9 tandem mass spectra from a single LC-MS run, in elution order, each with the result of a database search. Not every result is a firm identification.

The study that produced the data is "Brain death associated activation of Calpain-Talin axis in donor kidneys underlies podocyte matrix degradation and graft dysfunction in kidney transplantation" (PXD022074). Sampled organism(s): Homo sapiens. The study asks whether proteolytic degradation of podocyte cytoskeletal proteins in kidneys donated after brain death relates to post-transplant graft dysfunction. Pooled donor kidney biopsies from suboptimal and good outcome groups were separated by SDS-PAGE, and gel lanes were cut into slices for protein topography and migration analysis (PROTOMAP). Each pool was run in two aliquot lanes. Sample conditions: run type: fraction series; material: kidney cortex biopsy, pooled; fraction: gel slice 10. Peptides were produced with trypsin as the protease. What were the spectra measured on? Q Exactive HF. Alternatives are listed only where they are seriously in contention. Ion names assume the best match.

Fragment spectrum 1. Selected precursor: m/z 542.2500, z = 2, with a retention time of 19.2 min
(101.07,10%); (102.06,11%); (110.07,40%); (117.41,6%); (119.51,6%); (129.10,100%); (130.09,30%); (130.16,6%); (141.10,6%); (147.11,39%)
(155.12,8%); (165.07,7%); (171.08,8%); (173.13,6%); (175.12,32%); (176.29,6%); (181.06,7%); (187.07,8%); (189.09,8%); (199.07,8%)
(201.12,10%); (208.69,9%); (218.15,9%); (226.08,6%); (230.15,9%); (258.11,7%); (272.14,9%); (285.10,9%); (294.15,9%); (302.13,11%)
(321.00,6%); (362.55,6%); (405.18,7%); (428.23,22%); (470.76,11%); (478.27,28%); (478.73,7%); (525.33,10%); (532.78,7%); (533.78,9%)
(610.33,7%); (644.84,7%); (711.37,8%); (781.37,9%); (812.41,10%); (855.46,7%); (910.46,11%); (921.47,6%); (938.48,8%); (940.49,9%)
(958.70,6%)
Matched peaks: no assignments
Hits: no peptide assigned

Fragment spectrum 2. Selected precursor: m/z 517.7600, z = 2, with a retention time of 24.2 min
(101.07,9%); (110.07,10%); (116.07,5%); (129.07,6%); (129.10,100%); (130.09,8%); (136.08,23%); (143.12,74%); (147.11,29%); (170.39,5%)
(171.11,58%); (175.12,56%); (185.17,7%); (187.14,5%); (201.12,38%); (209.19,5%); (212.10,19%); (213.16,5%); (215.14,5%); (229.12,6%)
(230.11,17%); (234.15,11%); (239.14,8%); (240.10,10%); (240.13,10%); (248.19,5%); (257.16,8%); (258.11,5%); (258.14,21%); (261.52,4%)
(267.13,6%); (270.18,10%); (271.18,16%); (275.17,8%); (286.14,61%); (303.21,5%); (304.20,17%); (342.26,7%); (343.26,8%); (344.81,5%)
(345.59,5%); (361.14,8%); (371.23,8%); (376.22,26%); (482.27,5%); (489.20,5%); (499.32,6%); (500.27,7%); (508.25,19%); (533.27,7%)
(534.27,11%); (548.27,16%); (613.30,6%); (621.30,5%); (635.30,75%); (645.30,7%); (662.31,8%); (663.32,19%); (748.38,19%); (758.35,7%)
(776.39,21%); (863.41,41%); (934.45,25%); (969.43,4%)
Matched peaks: no assignments
Hits: unidentified

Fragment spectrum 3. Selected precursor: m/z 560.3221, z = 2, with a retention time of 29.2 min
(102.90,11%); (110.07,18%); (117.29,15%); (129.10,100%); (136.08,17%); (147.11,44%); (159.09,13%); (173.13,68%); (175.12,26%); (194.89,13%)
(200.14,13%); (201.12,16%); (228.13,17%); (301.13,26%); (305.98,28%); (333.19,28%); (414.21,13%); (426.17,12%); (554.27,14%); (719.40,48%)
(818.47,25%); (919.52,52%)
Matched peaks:
175.12,y1 +R
719.40,y6
818.47,y7 +V
919.52,y8 +T
201.12,b2 +VT
173.13,a2
Hits:
1) VTTVSDLTKR (confidence 90%)

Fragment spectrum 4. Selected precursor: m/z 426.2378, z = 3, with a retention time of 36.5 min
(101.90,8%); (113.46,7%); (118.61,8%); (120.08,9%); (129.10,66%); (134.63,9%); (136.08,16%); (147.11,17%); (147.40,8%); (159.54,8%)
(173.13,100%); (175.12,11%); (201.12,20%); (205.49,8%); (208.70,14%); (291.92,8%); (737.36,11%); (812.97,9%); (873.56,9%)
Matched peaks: no assignments
Hits: not identified

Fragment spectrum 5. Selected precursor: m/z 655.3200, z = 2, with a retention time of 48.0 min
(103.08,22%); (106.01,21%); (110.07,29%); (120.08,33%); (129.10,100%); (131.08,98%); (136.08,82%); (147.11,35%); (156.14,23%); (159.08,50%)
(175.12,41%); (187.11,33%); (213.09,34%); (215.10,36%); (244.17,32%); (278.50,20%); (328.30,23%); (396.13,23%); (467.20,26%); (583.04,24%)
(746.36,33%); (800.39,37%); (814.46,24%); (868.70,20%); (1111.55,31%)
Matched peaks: no assignments
Hits: unassigned

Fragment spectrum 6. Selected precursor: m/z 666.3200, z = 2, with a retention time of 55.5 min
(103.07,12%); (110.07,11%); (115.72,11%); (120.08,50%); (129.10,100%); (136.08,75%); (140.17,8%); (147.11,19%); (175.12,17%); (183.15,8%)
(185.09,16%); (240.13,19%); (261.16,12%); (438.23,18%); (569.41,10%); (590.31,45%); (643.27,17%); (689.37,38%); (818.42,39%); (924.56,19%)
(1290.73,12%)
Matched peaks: no assignments
Hits: no confident match

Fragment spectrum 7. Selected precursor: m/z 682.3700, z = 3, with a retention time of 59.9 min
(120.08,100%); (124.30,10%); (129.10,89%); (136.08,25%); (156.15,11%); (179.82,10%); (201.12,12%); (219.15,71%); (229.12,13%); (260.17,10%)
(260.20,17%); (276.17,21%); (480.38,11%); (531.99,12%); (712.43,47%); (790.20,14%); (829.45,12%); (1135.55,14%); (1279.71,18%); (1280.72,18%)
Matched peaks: no assignments
Hits: no confident match

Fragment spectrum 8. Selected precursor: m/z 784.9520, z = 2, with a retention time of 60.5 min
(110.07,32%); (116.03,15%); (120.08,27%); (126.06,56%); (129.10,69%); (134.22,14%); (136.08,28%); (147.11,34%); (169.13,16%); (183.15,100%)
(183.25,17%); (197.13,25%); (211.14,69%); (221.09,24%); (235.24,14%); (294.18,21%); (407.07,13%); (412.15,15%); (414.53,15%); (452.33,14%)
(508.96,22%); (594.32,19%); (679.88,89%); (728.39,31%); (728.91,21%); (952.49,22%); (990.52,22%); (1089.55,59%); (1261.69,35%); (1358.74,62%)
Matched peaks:
147.11,y1 +K
294.18,y2 +F
594.32,y5 +NVS
952.49,y8 +MVQ
1261.69,y11 +PVI
1358.74,y12 +P
679.88,y12 2+
211.14,b2 +IP
129.10,y1-H2O
183.15,a2
169.13,internal PV-CO
197.13,internal PV
120.08,imm. F
Hits:
1) IPPPVIMVQNVSFK (confidence 75%)

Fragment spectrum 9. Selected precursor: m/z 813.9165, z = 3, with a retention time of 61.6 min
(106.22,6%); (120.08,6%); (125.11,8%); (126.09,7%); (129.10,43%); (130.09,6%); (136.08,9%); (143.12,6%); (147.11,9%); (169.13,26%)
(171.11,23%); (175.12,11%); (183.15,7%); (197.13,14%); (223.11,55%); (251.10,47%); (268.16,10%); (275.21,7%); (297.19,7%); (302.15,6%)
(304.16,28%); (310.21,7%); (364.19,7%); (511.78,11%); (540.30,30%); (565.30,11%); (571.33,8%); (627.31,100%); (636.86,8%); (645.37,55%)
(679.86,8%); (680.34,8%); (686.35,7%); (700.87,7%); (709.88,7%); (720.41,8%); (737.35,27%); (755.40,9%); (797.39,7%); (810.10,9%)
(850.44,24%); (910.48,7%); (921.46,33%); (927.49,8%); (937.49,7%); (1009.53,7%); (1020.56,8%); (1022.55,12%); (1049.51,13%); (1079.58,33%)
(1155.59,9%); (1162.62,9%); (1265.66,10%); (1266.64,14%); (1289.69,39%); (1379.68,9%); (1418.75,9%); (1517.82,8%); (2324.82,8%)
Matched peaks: no assignments
Hits: not identified